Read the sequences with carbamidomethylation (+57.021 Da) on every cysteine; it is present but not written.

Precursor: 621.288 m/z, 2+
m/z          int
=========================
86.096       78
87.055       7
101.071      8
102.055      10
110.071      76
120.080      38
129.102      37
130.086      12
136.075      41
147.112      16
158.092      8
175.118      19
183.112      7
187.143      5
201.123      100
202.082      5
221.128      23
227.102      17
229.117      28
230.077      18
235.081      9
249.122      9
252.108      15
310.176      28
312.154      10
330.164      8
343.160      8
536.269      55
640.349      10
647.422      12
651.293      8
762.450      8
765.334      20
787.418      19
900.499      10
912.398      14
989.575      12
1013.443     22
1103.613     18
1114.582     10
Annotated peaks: imm. L/I (86.096), imm. N (87.055), imm. E (102.055), imm. F (120.080), y1-H2O (129.102), y1-NH3 (130.086), imm. Y (136.075), y1 (147.112), a2 (201.123), internal-ND-CO (202.082), internal-TF-CO (221.128), internal-PE (227.102), b2 (229.117), internal-ND (230.077), internal-TF (249.122), y2 (310.176), b3-H2O (312.154), b3 (330.164), y4 (536.269), y5 (651.293), y6 (765.334), y7 (912.398), y8 (1013.443)
Top hit: DLTFNDPEYK (near certain, 99%)
Formula: C56H80N12O20 | Theoretical neutral mass: 1240.5612 Da | Bonds covered: 7 of 9 | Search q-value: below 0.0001 | Protein match: PCSK5 (MEDL_50025, A0A8S3TVE2) | Position in protein: 143-152 | Organism: Mytilus edulis | Neutral mass: 1240.561 Da
Probably co-isolated: HNNLDFVIIR (2+, m/z 620.84): y1 (175.118), b2 (252.108), y5 (647.422), y6 (762.450), y8 (989.575), y9 (1103.613)

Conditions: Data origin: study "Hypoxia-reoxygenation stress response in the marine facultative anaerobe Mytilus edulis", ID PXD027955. The specimen is from Mytilus edulis. Digestion of the proteins employed trypsin. Source instrument: Q Exactive.